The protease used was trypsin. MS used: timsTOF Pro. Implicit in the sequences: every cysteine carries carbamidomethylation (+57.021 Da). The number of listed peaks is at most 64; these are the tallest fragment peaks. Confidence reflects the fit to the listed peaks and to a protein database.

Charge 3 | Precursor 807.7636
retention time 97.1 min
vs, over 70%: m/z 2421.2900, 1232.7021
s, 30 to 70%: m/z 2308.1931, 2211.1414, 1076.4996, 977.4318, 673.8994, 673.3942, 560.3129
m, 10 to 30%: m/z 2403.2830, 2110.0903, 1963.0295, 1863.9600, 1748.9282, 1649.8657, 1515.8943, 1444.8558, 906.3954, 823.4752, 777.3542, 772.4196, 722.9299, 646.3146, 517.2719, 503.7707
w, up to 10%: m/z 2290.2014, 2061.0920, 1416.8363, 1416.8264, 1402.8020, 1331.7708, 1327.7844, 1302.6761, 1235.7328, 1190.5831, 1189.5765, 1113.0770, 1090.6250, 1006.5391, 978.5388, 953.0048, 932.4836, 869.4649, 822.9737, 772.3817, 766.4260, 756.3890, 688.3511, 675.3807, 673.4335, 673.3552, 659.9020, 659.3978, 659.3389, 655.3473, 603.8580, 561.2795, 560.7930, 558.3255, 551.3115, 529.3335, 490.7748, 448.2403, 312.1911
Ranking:
1. LPTFVDVPHLLLVAEMEGVEGR, probability 99%
Modified residues: none
Calculated monoisotopic mass: 2420.2774 Da
Precursor mass error: -3.5 ppm
Matched intensity: 89%
Bonds covered: 18 of 21
Precursor neutral mass: 2420.269 Da
Matched peaks:
312.1911: b3
503.7707: b9++
517.2719: y5
551.3115: b10-H2O++
558.3255: b5
560.3129: b10++
646.3146: y6
655.3473: b6-H2O
659.3389: int PTFVDV
673.3552: b6
673.3942: b12++
673.4335: int PHLLLV
673.8994: b12++ iso1
722.9299: b13++
772.4196: b7
777.3542: y7
822.9737: b15++
823.4752: b15++ iso1
869.4649: b8
906.3954: y8
932.4836: y17++
953.0048: b17++
977.4318: y9
978.5388: a9
1006.5391: b9
1076.4996: y10
1189.5765: y11
1190.5831: y11 iso1
1232.7021: b11
1302.6761: y12
1327.7844: b12-H2O
1444.8558: b13
1515.8943: b14
1649.8657: y15
1748.9282: y16
1863.9600: y17
1963.0295: y18
2061.0920: b19
2110.0903: y19
2211.1414: y20
2290.2014: y21-H2O
2308.1931: y21
2421.2900: precursor